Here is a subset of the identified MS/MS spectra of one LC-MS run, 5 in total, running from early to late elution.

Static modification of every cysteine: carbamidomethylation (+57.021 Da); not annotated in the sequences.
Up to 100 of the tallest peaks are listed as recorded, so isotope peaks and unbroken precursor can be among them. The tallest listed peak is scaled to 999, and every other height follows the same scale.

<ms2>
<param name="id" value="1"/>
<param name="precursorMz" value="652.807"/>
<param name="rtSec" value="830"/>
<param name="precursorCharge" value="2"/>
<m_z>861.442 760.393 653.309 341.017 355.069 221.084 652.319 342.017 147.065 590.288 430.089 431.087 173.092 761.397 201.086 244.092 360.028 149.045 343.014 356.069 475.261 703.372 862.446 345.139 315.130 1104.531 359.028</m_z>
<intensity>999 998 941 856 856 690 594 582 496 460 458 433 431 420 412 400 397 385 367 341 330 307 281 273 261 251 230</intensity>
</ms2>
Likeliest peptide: AENETGIDAATGR, firm, 99%
Molecular formula: C51H85N17O23 | Order not shown by the fragments: A1-E2, A9-R13
Identified fragments: 173.092 -> a2 | 201.086 -> b2 | 244.092 -> internal EN | 315.130 -> b3 | 345.139 -> internal NET | 475.261 -> y5 | 590.288 -> y6 | 703.372 -> y7 | 760.393 -> y8 | 761.397 -> y8 isotope | 861.442 -> y9 | 862.446 -> y9 isotope | 1104.531 -> y11

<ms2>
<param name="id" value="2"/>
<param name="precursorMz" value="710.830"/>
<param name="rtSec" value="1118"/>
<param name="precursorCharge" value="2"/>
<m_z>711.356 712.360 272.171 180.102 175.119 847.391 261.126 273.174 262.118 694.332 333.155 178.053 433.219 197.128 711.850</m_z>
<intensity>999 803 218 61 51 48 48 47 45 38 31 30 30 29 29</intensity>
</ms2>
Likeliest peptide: LM(+15.99)AQNPSEFDPR, good, 90%
Molecular formula: C60H93N17O21S | Order not shown by the fragments: L1-M2, A3-N5, P6-D10
Identified fragments: 175.119 -> y1 | 197.128 -> b2-CH4SO | 261.126 -> b2 | 272.171 -> y2 | 273.174 -> y2 isotope | 847.391 -> y7

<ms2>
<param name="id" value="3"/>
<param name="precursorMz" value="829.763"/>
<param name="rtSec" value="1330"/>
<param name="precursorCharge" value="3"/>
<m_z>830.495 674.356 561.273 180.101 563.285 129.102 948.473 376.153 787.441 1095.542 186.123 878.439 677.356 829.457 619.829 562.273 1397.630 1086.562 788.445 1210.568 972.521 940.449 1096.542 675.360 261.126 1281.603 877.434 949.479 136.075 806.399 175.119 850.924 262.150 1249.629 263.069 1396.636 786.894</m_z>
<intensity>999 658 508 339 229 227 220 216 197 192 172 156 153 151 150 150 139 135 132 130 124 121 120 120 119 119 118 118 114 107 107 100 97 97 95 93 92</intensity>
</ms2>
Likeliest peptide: GKLFVEHGQEIYNGQIIGQNSR, firm, 99%
Molecular formula: C109H171N33O34 | Order not shown by the fragments: G1-K2, L3-E10, G18-N20
Identified fragments: 136.075 -> imm. Y | 175.119 -> y1 | 186.123 -> b2 | 262.150 -> y2 | 561.273 -> y5 | 562.273 -> y5 isotope | 563.285 -> b10++ | 619.829 -> b11++ | 674.356 -> y6 | 675.360 -> y6 isotope | 786.894 -> b14++ | 787.441 -> y7 | 788.445 -> y7 isotope | 850.924 -> b15++ | 972.521 -> y9 | 1086.562 -> y10 | 1249.629 -> y11

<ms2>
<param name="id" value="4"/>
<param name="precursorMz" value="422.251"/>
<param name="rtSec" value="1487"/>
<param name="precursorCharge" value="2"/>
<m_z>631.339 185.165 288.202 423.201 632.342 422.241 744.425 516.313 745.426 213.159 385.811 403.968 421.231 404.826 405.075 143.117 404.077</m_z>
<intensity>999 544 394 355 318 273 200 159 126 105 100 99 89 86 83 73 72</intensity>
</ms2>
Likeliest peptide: VLDLDLR, firm, 98%
Molecular formula: C37H66N10O12 | Order not shown by the fragments: L4-D5, L6-R7
Identified fragments: 185.165 -> a2 | 213.159 -> b2 | 288.202 -> y2 | 516.313 -> y4 | 631.339 -> y5 | 632.342 -> y5 isotope | 744.425 -> y6 | 745.426 -> y6 isotope

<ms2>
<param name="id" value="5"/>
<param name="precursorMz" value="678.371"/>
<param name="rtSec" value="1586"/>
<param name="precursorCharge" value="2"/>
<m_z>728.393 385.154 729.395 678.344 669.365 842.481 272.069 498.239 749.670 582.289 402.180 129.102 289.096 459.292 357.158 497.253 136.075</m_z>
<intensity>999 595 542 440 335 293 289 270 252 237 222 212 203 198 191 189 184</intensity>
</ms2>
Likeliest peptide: QCLLLPGDLAQK, good, 90%
Molecular formula: C59H102N16O18S | Order not shown by the fragments: Q1-C2, P6-D8, L9-K12
Identified fragments: 129.102 -> y1-H2O | 272.069 -> b2-NH3 | 289.096 -> b2 | 385.154 -> b3-NH3 | 402.180 -> b3 | 459.292 -> y4 | 497.253 -> b4-H2O | 498.239 -> b4-NH3 | 582.289 -> internal PGDLAQ | 669.365 -> precursor-H2O++ | 728.393 -> y7 | 729.395 -> y7 isotope

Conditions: Conditions of this sample: material: biological traces on historical clothing; extract: SDS-PAGE single band, trypsin digest. Proteolysis was carried out with trypsin. Spectra were acquired on Orbitrap Astral.